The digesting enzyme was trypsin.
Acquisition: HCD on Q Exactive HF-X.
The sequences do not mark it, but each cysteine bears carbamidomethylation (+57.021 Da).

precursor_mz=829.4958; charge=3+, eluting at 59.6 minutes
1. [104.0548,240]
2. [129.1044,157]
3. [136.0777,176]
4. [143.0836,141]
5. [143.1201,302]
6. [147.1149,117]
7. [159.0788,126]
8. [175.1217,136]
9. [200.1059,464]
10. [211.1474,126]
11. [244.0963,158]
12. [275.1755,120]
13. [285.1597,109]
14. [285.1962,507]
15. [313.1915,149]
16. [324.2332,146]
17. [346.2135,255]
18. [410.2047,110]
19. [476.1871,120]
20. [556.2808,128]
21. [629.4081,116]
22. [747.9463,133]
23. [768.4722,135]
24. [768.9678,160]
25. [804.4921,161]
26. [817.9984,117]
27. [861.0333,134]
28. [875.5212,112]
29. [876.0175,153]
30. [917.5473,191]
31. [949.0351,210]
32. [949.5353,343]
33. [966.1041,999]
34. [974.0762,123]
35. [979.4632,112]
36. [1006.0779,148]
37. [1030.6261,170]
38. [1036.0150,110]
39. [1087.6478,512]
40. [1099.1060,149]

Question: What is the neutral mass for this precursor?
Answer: Taking the proton mass 1.00728 off the m/z and then multiplying by 3 gives 2485.466 Da.

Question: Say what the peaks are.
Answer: [(147.1149, "y1"), (275.1755, "y2"), (346.2135, "y3"), (629.4081, "y6"), (747.9463, "y14^2"), (804.4921, "y15^2"), (861.0333, "y16^2"), (966.1041, "y18^2"), (1030.6261, "y19^2"), (1087.6478, "y20^2"), (143.0836, "b2"), (200.1059, "b3"), (313.1915, "b4"), (556.2808, "b6"), (129.1044, "y1-18"), (1006.0779, "b20-17^2"), (285.1962, "a4"), (211.1474, "internal-PI"), (244.0963, "internal-NE"), (285.1597, "internal-GIN"), (324.2332, "internal-PII")]

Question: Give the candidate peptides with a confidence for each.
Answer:
1) AAGINEPIIILAPIRAEDVAIAQK (confidence 99%)